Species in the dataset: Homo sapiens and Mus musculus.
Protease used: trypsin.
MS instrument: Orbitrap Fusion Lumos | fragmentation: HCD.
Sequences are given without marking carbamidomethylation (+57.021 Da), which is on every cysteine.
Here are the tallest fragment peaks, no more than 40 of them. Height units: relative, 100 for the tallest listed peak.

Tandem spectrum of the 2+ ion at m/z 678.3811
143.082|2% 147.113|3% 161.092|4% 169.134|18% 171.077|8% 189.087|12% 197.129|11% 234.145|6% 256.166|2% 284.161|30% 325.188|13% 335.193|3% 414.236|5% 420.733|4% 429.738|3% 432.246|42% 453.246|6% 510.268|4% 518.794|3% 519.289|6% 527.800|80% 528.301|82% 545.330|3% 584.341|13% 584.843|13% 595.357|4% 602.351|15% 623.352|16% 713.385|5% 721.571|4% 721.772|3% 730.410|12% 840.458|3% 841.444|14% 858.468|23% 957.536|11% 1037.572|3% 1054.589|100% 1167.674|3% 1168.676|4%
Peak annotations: 147.113 = y1 | 234.145 = y2 | 335.193 = y3 | 432.246 = y4 | 545.330 = y5 | 602.351 = y6 | 730.410 = y7 | 858.468 = y8 | 429.738 = y8²⁺ | 957.536 = y9 | 1054.589 = y10 | 527.800 = y10²⁺ | 1167.674 = y11 | 584.341 = y11²⁺ | 189.087 = b2 | 414.236 = y4-H2O | 528.301 = y5-NH3 | 713.385 = y7-NH3 | 840.458 = y8-H2O | 841.444 = y8-NH3 | 420.733 = y8-H2O²⁺ | 1037.572 = y10-NH3 | 518.794 = y10-H2O²⁺ | 519.289 = y10-NH3²⁺ | 171.077 = b2-H2O | 284.161 = b3-H2O | 161.092 = a2 | 169.134 = internal-PV-CO | 197.129 = internal-PV | 325.188 = internal-PVQ | 453.246 = internal-PVQQ | 510.268 = internal-PVQQG | 623.352 = internal-PVQQGL | 584.843 = y11²⁺ isotope | 1168.676 = y11 isotope
Putative peptide: STIPVQQGLPTSK
Confidence: confident, 99%
Theoretical neutral mass: 1354.7456 Da; Mass error: +1.5 ppm; Intensity explained: 98%; Order not shown by the fragments: S1-T2